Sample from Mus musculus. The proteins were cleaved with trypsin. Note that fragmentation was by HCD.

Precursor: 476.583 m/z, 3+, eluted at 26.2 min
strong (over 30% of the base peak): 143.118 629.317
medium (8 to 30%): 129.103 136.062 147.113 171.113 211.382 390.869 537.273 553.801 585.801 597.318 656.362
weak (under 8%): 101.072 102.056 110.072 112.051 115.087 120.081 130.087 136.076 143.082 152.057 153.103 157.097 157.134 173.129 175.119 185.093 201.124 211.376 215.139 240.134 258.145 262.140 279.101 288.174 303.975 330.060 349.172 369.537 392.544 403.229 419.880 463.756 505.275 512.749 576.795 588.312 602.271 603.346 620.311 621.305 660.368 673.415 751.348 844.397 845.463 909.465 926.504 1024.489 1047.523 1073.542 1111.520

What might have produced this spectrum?
GISPM(+15.99)NRPPLSDK
Confidence: 99%

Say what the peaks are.
y1-18 129.103
y1-17 130.087
a2 143.118
y1 147.113
b2-18 153.103
int. SP-28 157.097
b2 171.113
int. IS-28 173.129
int. SP 185.093
int. IS 201.124
b3-18 240.134
b3 258.145
y2 262.140
y3 349.172
y10^3 390.869
y11^3 419.880
y8^2 463.756
y9-64^2 505.275
y9^2 537.273
y10-64^2 553.801
y10-18^2 576.795
y10^2 585.801
y11-64^2 597.318
y11-18^2 620.311
y11^2 629.317
y6 656.362
y8 926.504
y9 1073.542